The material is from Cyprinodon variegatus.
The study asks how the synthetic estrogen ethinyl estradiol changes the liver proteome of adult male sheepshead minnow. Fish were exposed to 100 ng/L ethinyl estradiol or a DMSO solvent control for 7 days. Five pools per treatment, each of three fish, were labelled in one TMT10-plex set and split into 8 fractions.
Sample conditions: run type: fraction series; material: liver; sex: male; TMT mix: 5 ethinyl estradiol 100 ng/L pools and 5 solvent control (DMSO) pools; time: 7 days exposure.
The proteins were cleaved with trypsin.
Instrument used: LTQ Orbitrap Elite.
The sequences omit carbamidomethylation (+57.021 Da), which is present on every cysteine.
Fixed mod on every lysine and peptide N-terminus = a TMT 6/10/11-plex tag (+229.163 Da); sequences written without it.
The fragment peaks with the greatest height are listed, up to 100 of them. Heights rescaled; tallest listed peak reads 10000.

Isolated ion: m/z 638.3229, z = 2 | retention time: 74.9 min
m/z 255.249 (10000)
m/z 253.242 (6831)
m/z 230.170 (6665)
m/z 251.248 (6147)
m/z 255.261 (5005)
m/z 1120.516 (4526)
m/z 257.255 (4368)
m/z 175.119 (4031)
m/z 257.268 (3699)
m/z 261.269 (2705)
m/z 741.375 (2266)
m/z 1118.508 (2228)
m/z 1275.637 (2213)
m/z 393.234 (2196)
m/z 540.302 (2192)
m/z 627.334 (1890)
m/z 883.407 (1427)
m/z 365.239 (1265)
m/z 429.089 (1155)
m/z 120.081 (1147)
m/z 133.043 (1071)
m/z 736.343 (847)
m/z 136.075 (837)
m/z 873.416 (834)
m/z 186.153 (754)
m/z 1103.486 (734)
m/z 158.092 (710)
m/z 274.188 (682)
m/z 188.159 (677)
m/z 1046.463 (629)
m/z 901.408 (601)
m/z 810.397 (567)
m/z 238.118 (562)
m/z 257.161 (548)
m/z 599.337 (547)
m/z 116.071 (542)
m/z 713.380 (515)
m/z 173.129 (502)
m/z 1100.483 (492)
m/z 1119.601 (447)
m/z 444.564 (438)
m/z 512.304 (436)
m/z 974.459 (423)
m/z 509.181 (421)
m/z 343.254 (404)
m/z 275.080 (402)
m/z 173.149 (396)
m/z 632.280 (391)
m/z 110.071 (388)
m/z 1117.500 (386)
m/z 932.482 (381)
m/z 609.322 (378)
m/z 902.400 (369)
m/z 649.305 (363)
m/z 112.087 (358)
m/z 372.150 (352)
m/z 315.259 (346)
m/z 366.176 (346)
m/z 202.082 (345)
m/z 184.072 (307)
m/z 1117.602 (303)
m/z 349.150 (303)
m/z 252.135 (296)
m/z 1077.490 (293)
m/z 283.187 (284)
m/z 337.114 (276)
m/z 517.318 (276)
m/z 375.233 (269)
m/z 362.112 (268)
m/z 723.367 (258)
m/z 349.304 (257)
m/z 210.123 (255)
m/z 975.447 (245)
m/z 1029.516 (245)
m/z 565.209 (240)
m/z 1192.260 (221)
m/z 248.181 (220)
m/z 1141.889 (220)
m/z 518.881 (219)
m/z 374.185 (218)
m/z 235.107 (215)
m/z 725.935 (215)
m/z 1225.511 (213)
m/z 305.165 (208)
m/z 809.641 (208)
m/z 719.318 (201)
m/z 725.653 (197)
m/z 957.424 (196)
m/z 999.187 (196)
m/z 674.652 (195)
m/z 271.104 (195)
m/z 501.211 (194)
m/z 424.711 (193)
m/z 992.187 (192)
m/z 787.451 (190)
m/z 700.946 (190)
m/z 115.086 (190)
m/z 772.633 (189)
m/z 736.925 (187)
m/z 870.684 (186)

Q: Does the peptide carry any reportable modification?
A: No, there is none to report.

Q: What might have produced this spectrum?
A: YFSNCTVR - secure, 99%

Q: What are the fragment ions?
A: 230.170 [cleaved tag], 175.119 [y1], 741.375 [b4], 1275.637 [prec], 393.234 [b1], 540.302 [b2], 627.334 [b3], 883.407 [y7], 365.239 [a1], 120.081 [imm. F], 133.043 [imm. C(cam)], 736.343 [y6], 136.075 [imm. Y], 873.416 [a5], 158.092 [y1-17], 274.188 [y2], 901.408 [b5], 257.161 [y2-17], 599.337 [a3], 713.380 [a4], 512.304 [a2], 509.181 [internal-FSNC], 632.280 [y5-17], 609.322 [b3-18], 649.305 [y5], 112.087 [imm. R-17], 349.150 [internal-FSN], 375.233 [y3], 362.112 [internal-SNC], 723.367 [b4-18], 719.318 [y6-17]

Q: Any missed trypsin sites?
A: Zero.

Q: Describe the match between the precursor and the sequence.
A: A theoretical m/z of 638.3213 puts the error at +2.5 ppm.

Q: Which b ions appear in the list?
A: b1, b2, b3, b4 and b5.